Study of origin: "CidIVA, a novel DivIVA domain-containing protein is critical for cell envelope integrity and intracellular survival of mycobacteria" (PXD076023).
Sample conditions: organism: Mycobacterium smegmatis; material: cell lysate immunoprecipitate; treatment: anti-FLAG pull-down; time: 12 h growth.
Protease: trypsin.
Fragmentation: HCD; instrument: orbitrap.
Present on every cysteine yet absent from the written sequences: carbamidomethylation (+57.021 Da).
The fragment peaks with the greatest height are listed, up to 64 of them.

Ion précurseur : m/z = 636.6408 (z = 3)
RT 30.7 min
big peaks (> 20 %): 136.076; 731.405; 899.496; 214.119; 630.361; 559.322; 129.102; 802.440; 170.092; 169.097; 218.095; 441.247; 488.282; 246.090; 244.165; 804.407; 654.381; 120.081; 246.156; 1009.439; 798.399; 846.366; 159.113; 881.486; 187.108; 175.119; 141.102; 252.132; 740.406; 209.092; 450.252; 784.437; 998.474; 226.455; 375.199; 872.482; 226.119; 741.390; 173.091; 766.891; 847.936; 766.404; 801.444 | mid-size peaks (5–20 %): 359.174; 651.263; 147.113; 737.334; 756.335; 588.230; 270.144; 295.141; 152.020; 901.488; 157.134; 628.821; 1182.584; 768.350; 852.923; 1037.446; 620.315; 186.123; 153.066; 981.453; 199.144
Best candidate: NMIDKDEYPATAAIEAR (confidence 99%)
PTMs: none
Molecular formula: C81H130N22O29S
Calculated mass: 1906.9095 Da
Intensity explained: 52%
Backbone bonds with an ion: 12 of 16
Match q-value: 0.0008
Stretches of unproven order: N1-M2, D4-E7
Fragment matches:
136.076 → imm Y
731.405 → y7
899.496 → y9
630.361 → y6
559.322 → y5
802.440 → y8
169.097 → int PA
218.095 → a2
441.247 → y9-H2O++
488.282 → y4
246.090 → b2
246.156 → y2
1009.439 → b8
846.366 → b7
881.486 → y9-H2O
175.119 → y1
141.102 → int PA-CO
252.132 → int PAT-H2O
450.252 → y9++
784.437 → y8-H2O
375.199 → y3
173.091 → int AT
359.174 → b3
270.144 → int PAT